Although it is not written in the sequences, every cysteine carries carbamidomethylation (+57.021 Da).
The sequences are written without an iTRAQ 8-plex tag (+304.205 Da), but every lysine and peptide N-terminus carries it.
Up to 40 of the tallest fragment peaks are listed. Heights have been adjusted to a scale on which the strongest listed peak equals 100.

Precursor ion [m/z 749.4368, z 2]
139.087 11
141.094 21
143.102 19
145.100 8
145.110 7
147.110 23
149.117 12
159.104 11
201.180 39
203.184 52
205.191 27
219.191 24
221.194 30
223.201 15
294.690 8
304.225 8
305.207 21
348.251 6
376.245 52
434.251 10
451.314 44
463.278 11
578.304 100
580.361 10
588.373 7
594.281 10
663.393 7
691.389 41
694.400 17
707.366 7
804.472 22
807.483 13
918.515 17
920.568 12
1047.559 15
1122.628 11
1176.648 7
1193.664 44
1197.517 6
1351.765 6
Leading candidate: ASDILNEK [confident]
Modified residues: only the fixed ones | Formula: C51[13C]14H112N16[15N]2O21 | Monoisotopic mass: 1496.8660 Da | Precursor mass error: -4.6 ppm | Explained intensity: 47%
Peaks accounted for:
139.087 11 none
141.094 21 none
143.102 19 none
145.100 8 none
145.110 7 none
147.110 23 none
149.117 12 none
159.104 11 none
201.180 39 none
203.184 52 none
205.191 27 none
219.191 24 none
221.194 30 none
223.201 15 none
294.690 8 none
304.225 8 none
305.207 21 none
348.251 6 a1
376.245 52 b1
434.251 10 none
451.314 44 y1
463.278 11 b2
578.304 100 b3
580.361 10 y2
588.373 7 none
594.281 10 none
663.393 7 a4
691.389 41 b4
694.400 17 y3
707.366 7 none
804.472 22 b5
807.483 13 y4
918.515 17 b6
920.568 12 y5
1047.559 15 b7
1122.628 11 y7
1176.648 7 none
1193.664 44 none
1197.517 6 none
1351.765 6 none

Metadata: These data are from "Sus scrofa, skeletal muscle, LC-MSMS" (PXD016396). The sample material stems from Sus scrofa domesticus. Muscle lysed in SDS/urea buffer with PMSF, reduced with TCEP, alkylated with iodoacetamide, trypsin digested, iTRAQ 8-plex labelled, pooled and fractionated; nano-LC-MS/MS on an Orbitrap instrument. Conditions of this sample: run type: fraction series; strain: Duroc x Landrace x Large White crossbred; material: longissimus dorsi skeletal muscle; multiplexed diets: control (1.31% lysine), lysine deficiency (0.83% lysine), lysine rescue, pooled reference; fraction: 8. The proteins underwent trypsin digestion. Fragment spectra were generated by HCD and measured on Orbitrap Fusion.